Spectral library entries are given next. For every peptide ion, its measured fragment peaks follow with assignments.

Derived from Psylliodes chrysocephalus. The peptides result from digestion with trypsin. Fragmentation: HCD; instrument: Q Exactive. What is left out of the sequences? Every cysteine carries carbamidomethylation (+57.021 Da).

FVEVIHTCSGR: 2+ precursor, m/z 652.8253
120.081 : 43.1 <imm. F> | 129.102 : 28.5 | 130.086 : 5.6 | 147.112 : 24.0 | 173.129 : 5.6 | 175.119 : 26.2 <y1> | 201.123 : 7.8 <internal-VE-CO> | 219.149 : 88.8 <a2> | 229.118 : 10.2 <internal-VE> | 247.144 : 64.1 <b2> |
278.152 : 9.5 | 288.155 : 5.8 | 299.168 : 6.4 | 305.104 : 9.7 | 357.175 : 24.6 | 359.157 : 26.5 <y6++> | 365.186 : 47.5 | 375.185 : 22.2 | 376.186 : 94.8 <b3> | 415.699 : 10.4 <y7++> |
430.227 : 5.5 | 447.257 : 7.3 <a4> | 465.231 : 10.8 <y8++> | 475.256 : 32.2 <b4> | 479.202 : 6.9 <y4> | 520.749 : 21.4 <y9-H2O++> | 529.756 : 50.7 <y9++> | 579.288 : 10.8 <y10++> | 580.248 : 53.5 <y5> | 588.346 : 7.0 <b5> |
634.308 : 24.8 | 635.293 : 18.8 | 643.809 : 18.1 <precursor-H2O++> | 717.310 : 100.0 <y6> | 725.396 : 5.6 <b6> | 830.388 : 64.0 <y7> | 832.472 : 5.9 | 904.420 : 8.9 | 929.455 : 21.2 <y8> | 1058.499 : 48.9 <y9>
Probability: 99%

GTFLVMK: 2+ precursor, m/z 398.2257
69.045 : 10.5 | 70.066 : 13.3 | 72.081 : 13.0 <imm. V> | 74.061 : 19.8 <imm. T> | 84.081 : 12.4 <imm. K-NH3> | 86.061 : 24.2 | 86.097 : 69.0 <imm. L/I> | 104.053 : 10.5 <imm. M> | 110.071 : 20.5 | 113.071 : 35.8 |
120.081 : 100.0 <imm. F> | 129.102 : 21.2 <y1-H2O> | 130.086 : 18.6 <y1-NH3> | 131.082 : 72.6 <a2> | 136.076 : 12.6 | 141.066 : 9.4 <b2-H2O> | 147.113 : 47.5 <y1> | 159.077 : 47.0 <b2> | 159.113 : 21.9 | 175.119 : 10.2 |
185.164 : 9.4 <internal-LV-CO> | 199.180 : 13.3 | 203.120 : 10.0 | 213.160 : 8.7 <internal-LV> | 215.139 : 8.1 | 221.128 : 14.4 | 233.165 : 21.9 <internal-FL-CO> | 251.150 : 8.4 | 260.141 : 10.6 <y2-H2O> | 261.160 : 27.5 <internal-FL> |
278.153 : 50.3 <y2> | 288.134 : 18.4 <b3-H2O> | 319.191 : 9.8 <y5++> | 360.228 : 15.7 <internal-FLV> | 377.222 : 40.1 <y3> | 380.208 : 11.3 | 389.219 : 13.8 <precursor-H2O++> | 401.215 : 11.3 <b4-H2O> | 490.306 : 32.3 <y4> | 637.372 : 24.2 <y5>
Probability: 99%

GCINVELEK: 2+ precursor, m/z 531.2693
75.056 : 35.0 | 84.081 : 8.8 <imm. K-NH3> | 86.097 : 91.2 <imm. L/I> | 87.056 : 6.0 <imm. N> | 101.071 : 19.7 | 105.066 : 11.3 | 110.072 : 9.6 | 129.103 : 18.9 <y1-H2O> | 130.087 : 11.7 <y1-NH3> | 133.043 : 7.5 <imm. C(cam)> |
143.117 : 7.5 | 147.113 : 21.9 <y1> | 173.128 : 18.6 | 190.064 : 22.1 <a2> | 199.180 : 6.5 | 201.033 : 31.7 | 201.123 : 9.9 | 207.113 : 16.3 | 214.118 : 7.9 <internal-NV> | 216.097 : 22.1 |
217.137 : 17.7 | 218.059 : 100.0 <b2> | 228.134 : 9.2 <internal-IN> | 240.134 : 18.5 | 246.127 : 11.6 | 258.144 : 7.3 <y2-H2O> | 262.140 : 8.2 | 276.155 : 8.4 <y2> | 331.142 : 6.2 <b3> | 343.162 : 10.1 <internal-NVE> |
389.240 : 15.7 <y3> | 408.708 : 19.0 | 456.250 : 8.8 | 518.284 : 17.4 <y4> | 535.252 : 7.3 | 617.350 : 16.1 <y5> | 714.373 : 6.6 <y6-NH3> | 731.394 : 58.4 <y6> | 816.405 : 9.7 | 844.478 : 45.6 <y7>
Probability: 99%

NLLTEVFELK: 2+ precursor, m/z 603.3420
84.081 : 5.1 <imm. K-NH3> | 86.097 : 62.6 <imm. L/I> | 88.040 : 6.2 | 102.055 : 4.9 <imm. E> | 110.072 : 9.2 | 120.081 : 23.1 <imm. F> | 129.102 : 11.5 <y1-H2O> | 136.076 : 26.0 | 147.113 : 10.2 <y1> | 155.118 : 7.0 |
159.091 : 5.5 | 173.128 : 5.6 | 175.120 : 5.5 | 183.113 : 14.5 | 183.149 : 7.2 | 185.164 : 4.8 | 199.180 : 5.9 | 200.139 : 100.0 <a2> | 201.123 : 4.9 | 201.139 : 5.1 |
211.143 : 5.4 | 215.139 : 5.8 <internal-LT> | 228.134 : 41.1 <b2> | 240.133 : 4.6 | 260.197 : 10.0 <y2> | 286.103 : 6.3 | 341.217 : 16.6 <b3> | 343.234 : 6.8 | 371.228 : 4.7 <y3-H2O> | 389.238 : 4.5 <y3> |
536.308 : 9.8 <y4> | 635.375 : 7.1 <y5> | 676.380 : 4.9 | 719.357 : 4.7 | 764.421 : 8.3 <y6> | 789.469 : 5.1 | 865.467 : 34.3 <y7> | 888.002 : 5.1 | 978.550 : 31.2 <y8> | 1101.611 : 4.8
Probability: 99%